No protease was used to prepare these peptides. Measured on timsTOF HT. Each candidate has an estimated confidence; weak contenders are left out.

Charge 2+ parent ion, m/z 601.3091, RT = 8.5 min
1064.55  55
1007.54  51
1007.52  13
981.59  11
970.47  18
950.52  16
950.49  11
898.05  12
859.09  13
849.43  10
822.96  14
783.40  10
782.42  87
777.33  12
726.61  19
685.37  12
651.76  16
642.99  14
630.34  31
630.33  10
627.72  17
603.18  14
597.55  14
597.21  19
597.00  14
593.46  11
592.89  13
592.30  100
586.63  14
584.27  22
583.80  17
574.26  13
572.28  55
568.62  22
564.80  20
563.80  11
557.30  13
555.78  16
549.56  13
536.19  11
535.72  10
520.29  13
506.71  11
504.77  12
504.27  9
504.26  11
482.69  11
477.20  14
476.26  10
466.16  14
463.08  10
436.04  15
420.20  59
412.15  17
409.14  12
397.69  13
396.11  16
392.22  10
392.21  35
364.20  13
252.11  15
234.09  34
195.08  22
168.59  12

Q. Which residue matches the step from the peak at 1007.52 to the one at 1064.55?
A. The residue matching the gap of 57.03 is glycine (G), residue mass 57.02.

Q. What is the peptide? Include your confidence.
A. HGGPAPLPQDRG 0.99

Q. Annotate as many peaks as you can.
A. 234.09 [b3-H2O] | 252.11 [b3] | 364.20 [b8(2+)] | 392.21 [a5] | 420.20 [b5] | 504.27 [y10(2+)] | 504.77 [y10(2+) 13C] | 563.80 [b11(2+)] | 572.28 [y5] | 592.30 [parent-H2O(2+)] | 630.34 [b7] | 685.37 [y6] | 782.42 [y7] | 950.52 [y9] | 970.47 [b10] | 1007.52 [y10] | 1064.55 [y11]

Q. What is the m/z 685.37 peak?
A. m/z: 685.37 | Ion: y6 | Description: the last 6 residues (LPQDRG), charge 1+

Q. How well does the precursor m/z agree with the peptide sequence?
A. The m/z calculates to 601.3073, so the error is +3.1 ppm.

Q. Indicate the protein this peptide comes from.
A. Sortilin-related receptor (Sorl1, O88307), residues 36 to 47.

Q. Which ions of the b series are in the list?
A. b3, b5, b7, b8, b10 and b11.